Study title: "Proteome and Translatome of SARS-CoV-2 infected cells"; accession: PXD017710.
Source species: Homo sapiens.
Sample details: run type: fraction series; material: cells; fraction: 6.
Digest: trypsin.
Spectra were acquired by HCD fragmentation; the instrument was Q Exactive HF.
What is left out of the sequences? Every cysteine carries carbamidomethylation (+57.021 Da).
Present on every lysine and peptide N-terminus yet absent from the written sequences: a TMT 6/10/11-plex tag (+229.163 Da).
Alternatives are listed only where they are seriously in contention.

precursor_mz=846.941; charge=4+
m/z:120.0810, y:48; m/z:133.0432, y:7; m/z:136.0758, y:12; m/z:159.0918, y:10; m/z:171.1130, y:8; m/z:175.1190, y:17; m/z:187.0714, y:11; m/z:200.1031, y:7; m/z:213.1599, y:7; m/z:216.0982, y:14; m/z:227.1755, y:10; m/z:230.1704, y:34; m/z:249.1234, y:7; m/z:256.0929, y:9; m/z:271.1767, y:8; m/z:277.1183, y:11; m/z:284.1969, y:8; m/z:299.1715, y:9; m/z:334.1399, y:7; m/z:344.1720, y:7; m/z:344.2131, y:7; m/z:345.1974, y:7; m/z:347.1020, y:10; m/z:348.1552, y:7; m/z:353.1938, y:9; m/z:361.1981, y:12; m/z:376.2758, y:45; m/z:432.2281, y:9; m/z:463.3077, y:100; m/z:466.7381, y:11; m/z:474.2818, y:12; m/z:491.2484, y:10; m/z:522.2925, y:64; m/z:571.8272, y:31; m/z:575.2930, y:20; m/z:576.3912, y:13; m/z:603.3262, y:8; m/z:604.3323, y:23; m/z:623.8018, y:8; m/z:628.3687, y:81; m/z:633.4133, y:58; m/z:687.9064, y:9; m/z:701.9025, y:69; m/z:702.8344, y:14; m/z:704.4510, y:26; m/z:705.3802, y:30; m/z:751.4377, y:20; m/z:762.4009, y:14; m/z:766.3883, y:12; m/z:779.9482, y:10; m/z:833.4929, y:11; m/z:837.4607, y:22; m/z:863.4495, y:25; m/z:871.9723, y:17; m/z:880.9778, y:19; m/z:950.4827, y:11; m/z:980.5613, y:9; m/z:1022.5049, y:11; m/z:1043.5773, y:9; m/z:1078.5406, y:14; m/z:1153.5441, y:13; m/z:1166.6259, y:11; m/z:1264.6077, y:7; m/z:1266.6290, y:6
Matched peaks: y1+ = 175.1190 | y2+ = 361.1981 | y3+ = 474.2818 | y4+ = 603.3262 | y5+ = 766.3883 | y7+ = 1022.5049 | y8+ = 1153.5441 | y9+ = 1266.6290 | b1+ = 345.1974 | b5+ = 1043.5773 | b5++ = 522.2925 | b6++ = 571.8272 | b7++ = 628.3687 | b8++ = 701.9025 | b9++ = 751.4377 | b10++ = 779.9482 | b11++ = 837.4607 | b12++ = 880.9778 | y2-NH3+ = 344.1720 | b12-H2O++ = 871.9723 | internal VL = 213.1599 | imm F = 120.0810 | imm Y = 136.0758 | imm W = 159.0918 | whole tag = 230.1704
Rank 1: DKEPDVLFVGDSMVQLMQQYEIWR, firm, 99%
Modified residues: only the fixed ones | Elemental formula: C147[13C]8H240N34[15N]2O44S2 | Theoretical neutral mass: 3383.7300 Da | Explained intensity: 47% | Cleavages seen: 17 of 23 | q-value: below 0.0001 | Source protein: Platelet-activating factor acetylhydrolase IB subunit alpha2 (PAFAH1B2, P68402) | Order not shown by the fragments: K2-D5, M13-Q15